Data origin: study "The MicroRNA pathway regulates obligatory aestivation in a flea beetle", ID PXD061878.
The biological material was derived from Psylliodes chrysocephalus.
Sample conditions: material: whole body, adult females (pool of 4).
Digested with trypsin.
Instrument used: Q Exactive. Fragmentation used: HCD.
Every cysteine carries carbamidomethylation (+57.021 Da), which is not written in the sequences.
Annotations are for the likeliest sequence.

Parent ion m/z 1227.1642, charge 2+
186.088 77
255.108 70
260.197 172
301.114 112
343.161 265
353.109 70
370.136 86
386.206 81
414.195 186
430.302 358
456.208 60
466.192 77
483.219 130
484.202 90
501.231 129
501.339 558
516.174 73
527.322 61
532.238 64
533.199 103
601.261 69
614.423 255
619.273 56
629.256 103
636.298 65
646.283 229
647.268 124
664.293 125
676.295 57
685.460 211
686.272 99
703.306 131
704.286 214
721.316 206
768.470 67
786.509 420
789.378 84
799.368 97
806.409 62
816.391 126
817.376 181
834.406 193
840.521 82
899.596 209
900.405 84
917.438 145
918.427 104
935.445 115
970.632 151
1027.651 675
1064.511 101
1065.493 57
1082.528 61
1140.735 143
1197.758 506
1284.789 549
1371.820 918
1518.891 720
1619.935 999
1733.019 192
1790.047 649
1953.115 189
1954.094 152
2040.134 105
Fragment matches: 260.197 [y2+ +LK]; 430.302 [y4+ +GL]; 501.339 [y5+ +A]; 614.423 [y6+ +I]; 685.460 [y7+ +A]; 786.509 [y8+ +T]; 899.596 [y9+ +I]; 970.632 [y10+ +A]; 1027.651 [y11+ +G]; 1140.735 [y12+ +L]; 1197.758 [y13+ +G]; 1284.789 [y14+ +S]; 1371.820 [y15+ +S]; 1518.891 [y16+ +F]; 1619.935 [y17+ +T]; 1733.019 [y18+ +L]; 1790.047 [y19+ +G]; 1953.115 [y20+ +Y]; 2040.134 [y21+ +S]; 343.161 [b3+ +LDN]; 414.195 [b4+ +A]; 501.231 [b5+ +S]; 664.293 [b6+ +Y]; 721.316 [b7+ +G]; 834.406 [b8+ +L]; 935.445 [b9+ +T]; 483.219 [b5-H2O+]; 484.202 [b5-NH3+]; 646.283 [b6-H2O+]; 647.268 [b6-NH3+]; 703.306 [b7-H2O+]; 704.286 [b7-NH3+]; 816.391 [b8-H2O+]; 817.376 [b8-NH3+]; 917.438 [b9-H2O+]; 918.427 [b9-NH3+]; 1064.511 [b10-H2O+]; 1065.493 [b10-NH3+]; 386.206 [a4+]; 636.298 [a6+]; 806.409 [a8+]; 186.088 [int NA]; 301.114 [int DNA]
Possible peptides: {"LDNASYGLTFSSGLGAITAIAGLLK": 0.99}
Calculated mass: 2452.3213 Da
Precursor error: -3.1 ppm
Backbone bonds with an ion: 20 of 24
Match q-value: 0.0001
Organism: Psylliodes chrysocephalus
Order not fixed by the main ion series: L1-N3, G22-L23, L24-K25